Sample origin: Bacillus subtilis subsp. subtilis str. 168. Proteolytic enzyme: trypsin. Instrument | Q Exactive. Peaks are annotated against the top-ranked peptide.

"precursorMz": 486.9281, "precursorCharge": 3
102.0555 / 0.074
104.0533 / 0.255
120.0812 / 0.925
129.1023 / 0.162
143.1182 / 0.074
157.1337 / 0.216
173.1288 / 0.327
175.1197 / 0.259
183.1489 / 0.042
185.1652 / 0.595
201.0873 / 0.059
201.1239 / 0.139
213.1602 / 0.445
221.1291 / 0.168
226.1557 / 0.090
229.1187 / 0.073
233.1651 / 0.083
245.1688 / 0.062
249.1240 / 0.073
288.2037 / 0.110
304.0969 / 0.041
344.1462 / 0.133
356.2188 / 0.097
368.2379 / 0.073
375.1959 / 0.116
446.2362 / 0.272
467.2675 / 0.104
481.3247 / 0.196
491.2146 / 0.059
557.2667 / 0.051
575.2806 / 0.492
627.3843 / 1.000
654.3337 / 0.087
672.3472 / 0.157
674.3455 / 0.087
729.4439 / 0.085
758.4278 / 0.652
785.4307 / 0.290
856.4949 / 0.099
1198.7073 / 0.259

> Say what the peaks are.
a1	102.0555
y1	175.1197
y3	375.1959
y4	446.2362
y5-H2O	557.2667
y5	575.2806
b5-H2O	654.3337
b5	672.3472
y6	674.3455
b6	785.4307

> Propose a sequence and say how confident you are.
ERWLSLVEAAER
How sure: 0.99